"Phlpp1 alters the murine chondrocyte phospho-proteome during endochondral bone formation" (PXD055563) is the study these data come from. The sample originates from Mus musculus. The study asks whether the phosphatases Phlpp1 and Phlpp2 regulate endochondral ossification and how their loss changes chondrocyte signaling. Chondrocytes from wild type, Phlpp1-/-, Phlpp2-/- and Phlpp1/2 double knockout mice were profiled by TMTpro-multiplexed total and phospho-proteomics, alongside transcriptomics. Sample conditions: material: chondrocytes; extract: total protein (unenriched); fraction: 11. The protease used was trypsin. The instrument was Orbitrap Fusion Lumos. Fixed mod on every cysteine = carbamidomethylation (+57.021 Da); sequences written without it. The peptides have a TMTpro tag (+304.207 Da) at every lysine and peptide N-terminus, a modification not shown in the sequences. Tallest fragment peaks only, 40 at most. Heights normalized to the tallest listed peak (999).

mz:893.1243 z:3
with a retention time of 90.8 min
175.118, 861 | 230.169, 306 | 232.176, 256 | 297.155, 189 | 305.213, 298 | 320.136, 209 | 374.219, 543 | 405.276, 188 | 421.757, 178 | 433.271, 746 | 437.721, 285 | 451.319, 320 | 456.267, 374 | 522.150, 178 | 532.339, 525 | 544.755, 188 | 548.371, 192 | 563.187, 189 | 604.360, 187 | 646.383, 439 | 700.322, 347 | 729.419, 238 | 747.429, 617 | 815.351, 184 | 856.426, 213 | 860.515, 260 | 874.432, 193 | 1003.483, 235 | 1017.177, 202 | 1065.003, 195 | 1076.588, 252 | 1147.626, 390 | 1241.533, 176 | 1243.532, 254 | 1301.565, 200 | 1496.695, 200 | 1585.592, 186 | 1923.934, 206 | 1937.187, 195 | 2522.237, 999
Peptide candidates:
1) QVNTISEAIVAEEDEEGRLDR (90%)
PTMs: only the fixed ones | Monoisotopic mass: 2676.3527 Da | Explained intensity: 50% | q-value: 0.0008 | Neutral mass: 2676.351 Da | Order taken from the database: S6-E7, I9-D14, E15-D20
Ion assignments:
175.12  y1
874.43  y7
437.72  y7^2
433.27  b1
532.34  b2
646.38  b3
747.43  b4
860.52  b5
1076.59  b7
1147.63  b8
856.43  y7-H2O
1301.57  y11-NH3
700.32  y12-H2O^2
1065.00  y19-NH3^2
729.42  b4-H2O
405.28  a1
305.21  whole tag